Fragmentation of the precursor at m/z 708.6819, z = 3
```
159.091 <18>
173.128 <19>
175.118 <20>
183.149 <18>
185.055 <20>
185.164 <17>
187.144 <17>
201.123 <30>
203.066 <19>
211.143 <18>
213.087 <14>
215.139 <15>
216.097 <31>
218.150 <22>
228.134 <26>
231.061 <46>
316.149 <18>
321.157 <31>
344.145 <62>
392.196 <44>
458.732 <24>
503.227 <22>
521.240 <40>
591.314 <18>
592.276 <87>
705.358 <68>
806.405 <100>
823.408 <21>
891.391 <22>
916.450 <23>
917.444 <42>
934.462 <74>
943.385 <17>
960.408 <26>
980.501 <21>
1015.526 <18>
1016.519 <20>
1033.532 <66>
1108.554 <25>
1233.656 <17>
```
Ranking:
  DDLFNTNASIVQTLAEACAK (99%)
Formula: C90H146N24O33S
Calculated mass: 2123.0205 Da
Cleavages seen: 12 of 19
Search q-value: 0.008
Measured neutral mass: 2123.024 Da
Order taken from the database: F4-A8, S9-I10, A19-K20
What each peak is:
| m/z | ion |
|---|---|
| 187.144 | int. TL-CO |
| 201.123 | y2-NH3+ |
| 203.066 | a2+ |
| 215.139 | int. TL |
| 216.097 | int. NT |
| 218.150 | y2+ |
| 228.134 | int. VQ |
| 231.061 | b2+ |
| 316.149 | a3+ |
| 321.157 | y3+ |
| 344.145 | b3+ |
| 392.196 | y4+ |
| 458.732 | y9-H2O++ |
| 503.227 | y5-H2O+ |
| 521.240 | y5+ |
| 592.276 | y6+ |
| 705.358 | y7+ |
| 806.405 | y8+ |
| 891.391 | b8+ |
| 916.450 | y9-H2O+ |
| 917.444 | y9-NH3+ |
| 934.462 | y9+ |
| 960.408 | b9-H2O+ |
| 1015.526 | y10-H2O+ |
| 1016.519 | y10-NH3+ |
| 1033.532 | y10+ |
| 1233.656 | y12+ |

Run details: Protease for the digest: trypsin. Acquisition instrument: Orbitrap Fusion Lumos.